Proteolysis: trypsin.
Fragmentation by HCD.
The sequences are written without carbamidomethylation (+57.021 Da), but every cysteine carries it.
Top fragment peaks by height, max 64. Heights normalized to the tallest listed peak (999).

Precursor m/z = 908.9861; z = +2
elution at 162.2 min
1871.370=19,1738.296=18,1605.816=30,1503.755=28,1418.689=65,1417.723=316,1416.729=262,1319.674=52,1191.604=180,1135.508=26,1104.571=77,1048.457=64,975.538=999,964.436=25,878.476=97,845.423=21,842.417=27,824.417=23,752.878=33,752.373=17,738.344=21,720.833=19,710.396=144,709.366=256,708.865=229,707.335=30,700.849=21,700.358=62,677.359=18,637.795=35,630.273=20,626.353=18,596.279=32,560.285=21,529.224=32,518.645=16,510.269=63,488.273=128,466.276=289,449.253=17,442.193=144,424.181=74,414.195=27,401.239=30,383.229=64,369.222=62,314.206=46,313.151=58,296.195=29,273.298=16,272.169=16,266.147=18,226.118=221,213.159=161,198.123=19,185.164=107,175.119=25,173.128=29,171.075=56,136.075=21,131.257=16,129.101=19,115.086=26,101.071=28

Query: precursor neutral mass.
1815.958 Da, obtained as 2 × (m/z − 1.00728).

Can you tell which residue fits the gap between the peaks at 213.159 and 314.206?
Observed difference: 101.047. Matching residue: threonine (T). Residue mass: 101.048.

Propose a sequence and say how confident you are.
LVTSPQSEPPAPFPPPR
P(correct): 99%

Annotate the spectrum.
y1 175.119, y2 272.169, y3 369.222, y4 466.276, y6 710.396, y8 878.476, y9 975.538, y9(2+) 488.273, y10 1104.571, y11 1191.604, y12 1319.674, y13 1416.729, y13(2+) 708.865, y14 1503.755, y14(2+) 752.373, b2 213.159, b3 314.206, b4 401.239, b6 626.353, b8 842.417, y4-NH3 449.253, y13-NH3(2+) 700.358, b3-H2O 296.195, b4-H2O 383.229, b8-H2O 824.417, a2 185.164, int(PQ-CO) 198.123, int(PQ) 226.118, int(PPA) 266.147, int(SPQ) 313.151, int(TSPQ) 414.195, int(PQSE) 442.193, int(PPAPF) 510.269, immonium Q 101.071, y13(2+) 13C 709.366, y13 13C 1417.723